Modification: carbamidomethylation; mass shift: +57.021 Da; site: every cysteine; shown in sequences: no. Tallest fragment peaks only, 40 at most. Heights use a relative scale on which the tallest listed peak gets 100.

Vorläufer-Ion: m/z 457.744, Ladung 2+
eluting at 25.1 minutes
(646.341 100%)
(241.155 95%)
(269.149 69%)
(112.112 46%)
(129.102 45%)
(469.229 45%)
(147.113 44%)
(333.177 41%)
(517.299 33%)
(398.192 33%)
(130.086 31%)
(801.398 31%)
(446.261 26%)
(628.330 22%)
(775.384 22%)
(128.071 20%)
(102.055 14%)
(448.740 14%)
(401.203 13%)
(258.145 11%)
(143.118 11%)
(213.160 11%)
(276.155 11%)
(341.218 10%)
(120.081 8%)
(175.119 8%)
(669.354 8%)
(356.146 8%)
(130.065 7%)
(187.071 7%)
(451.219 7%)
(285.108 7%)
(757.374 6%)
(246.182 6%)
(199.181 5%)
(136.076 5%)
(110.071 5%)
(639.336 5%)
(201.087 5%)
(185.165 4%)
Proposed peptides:
1) [Delta:H(2)C(2)]-IEEALGEK (probable)
PTMs: an acetaldehyde adduct on the N-terminus; Theoretical neutral mass: 913.4757 Da; Bonds covered: 7 of 7; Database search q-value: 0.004; Precursor neutral mass: 913.473 Da
Identified fragments:
(646.341 100%) y6
(241.155 95%) a2
(269.149 69%) b2
(112.112 46%) a1
(129.102 45%) y1-18
(469.229 45%) b4
(147.113 44%) y1
(333.177 41%) y3
(517.299 33%) y5
(398.192 33%) b3
(130.086 31%) y1-17
(801.398 31%) unassigned
(446.261 26%) y4
(628.330 22%) y6-18
(775.384 22%) y7
(128.071 20%) unassigned
(102.055 14%) E immonium
(448.740 14%) precursor-18^2
(401.203 13%) unassigned
(258.145 11%) y2-18
(143.118 11%) unassigned
(213.160 11%) unassigned
(276.155 11%) y2
(341.218 10%) unassigned
(120.081 8%) unassigned
(175.119 8%) unassigned
(669.354 8%) unassigned
(356.146 8%) unassigned
(130.065 7%) unassigned
(187.071 7%) int GE
(451.219 7%) b4-18
(285.108 7%) unassigned
(757.374 6%) y7-18
(246.182 6%) unassigned
(199.181 5%) unassigned
(136.076 5%) unassigned
(110.071 5%) unassigned
(639.336 5%) b6
(201.087 5%) int EA
(185.165 4%) unassigned

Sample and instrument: Digestion of the proteins employed trypsin. Spectra were recorded on Orbitrap Exploris 480 using HCD fragmentation.